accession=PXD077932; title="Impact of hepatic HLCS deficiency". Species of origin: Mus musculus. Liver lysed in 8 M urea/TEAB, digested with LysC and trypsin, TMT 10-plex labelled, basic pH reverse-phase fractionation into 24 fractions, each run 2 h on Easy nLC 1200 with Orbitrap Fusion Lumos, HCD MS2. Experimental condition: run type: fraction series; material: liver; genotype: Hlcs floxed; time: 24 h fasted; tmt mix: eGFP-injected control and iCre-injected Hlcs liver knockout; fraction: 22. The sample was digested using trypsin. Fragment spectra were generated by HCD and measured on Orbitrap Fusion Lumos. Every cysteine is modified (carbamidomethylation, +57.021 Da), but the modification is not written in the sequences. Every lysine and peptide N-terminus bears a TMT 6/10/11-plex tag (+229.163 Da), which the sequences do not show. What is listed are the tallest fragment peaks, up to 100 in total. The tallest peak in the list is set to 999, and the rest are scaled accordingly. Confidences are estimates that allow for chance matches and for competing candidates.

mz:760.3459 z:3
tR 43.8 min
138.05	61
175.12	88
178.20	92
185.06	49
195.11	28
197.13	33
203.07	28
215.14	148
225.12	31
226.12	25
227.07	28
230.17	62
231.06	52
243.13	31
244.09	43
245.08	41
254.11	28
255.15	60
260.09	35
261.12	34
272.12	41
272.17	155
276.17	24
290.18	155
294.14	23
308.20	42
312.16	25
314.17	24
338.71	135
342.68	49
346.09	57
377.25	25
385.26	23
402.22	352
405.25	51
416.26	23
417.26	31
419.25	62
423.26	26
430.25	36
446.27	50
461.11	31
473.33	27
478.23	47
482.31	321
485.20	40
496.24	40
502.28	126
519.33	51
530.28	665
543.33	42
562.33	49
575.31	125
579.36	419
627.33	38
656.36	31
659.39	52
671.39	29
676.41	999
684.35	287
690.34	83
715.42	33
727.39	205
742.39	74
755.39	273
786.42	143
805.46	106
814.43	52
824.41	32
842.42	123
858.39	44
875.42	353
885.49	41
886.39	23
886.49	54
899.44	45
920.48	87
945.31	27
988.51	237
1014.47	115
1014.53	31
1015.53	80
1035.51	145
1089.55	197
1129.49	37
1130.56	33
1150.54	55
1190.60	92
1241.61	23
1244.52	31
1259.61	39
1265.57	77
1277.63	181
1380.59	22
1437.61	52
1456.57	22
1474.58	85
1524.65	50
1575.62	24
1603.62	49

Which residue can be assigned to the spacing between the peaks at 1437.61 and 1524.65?
Delta = 87.04; match: serine (S) (residue mass 87.03).

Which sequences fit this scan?
GDQPGASGDN[Deamidated]DDDEPPPLPR, 0.99

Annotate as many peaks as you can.
175.12 -> y1+; 195.11 -> PP internal; 203.07 -> DN[Deamidated]-CO internal; 226.12 -> QP internal; 227.07 -> DE-H2O internal; 230.17 -> tag ion; 231.06 -> DN[Deamidated] internal; 244.09 -> DQ internal; 245.08 -> DE internal; 255.15 -> y2-NH3+; 260.09 -> SGD internal; 272.17 -> y2+; 290.18 -> y5++; 308.20 -> PPL internal; 338.71 -> y6++; 346.09 -> DN[Deamidated]D internal; 385.26 -> y3+; 402.22 -> b2+; 405.25 -> PPPL internal; 461.11 -> DN[Deamidated]DD internal; 482.31 -> y4+; 485.20 -> PGASGD internal; 502.28 -> a3+; 530.28 -> b3+; 562.33 -> y5-NH3+; 579.36 -> y5+; 627.33 -> b4+; 656.36 -> a5+; 659.39 -> y6-NH3+; 676.41 -> y6+; 684.35 -> b5+; 727.39 -> a6+; 755.39 -> b6+; 805.46 -> y7+; 814.43 -> a7+; 824.41 -> b7-H2O+; 842.42 -> b7+; 899.44 -> b8+; 920.48 -> y8+; 1014.47 -> b9+; 1035.51 -> y9+; 1129.49 -> b10+; 1150.54 -> y10+; 1244.52 -> b11+; 1265.57 -> y11+; 1380.59 -> y12+; 1437.61 -> y13+; 1456.57 -> b13-H2O+; 1474.58 -> b13+; 1524.65 -> y14+; 1575.62 -> a14+; 1603.62 -> b14+

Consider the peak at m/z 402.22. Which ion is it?
Assignment for m/z 402.22: b2+, i.e. the first 2 residues (GD), charge 1+.

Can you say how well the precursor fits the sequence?
Using the theoretical m/z of 760.3469, one obtains an error of -1.3 ppm.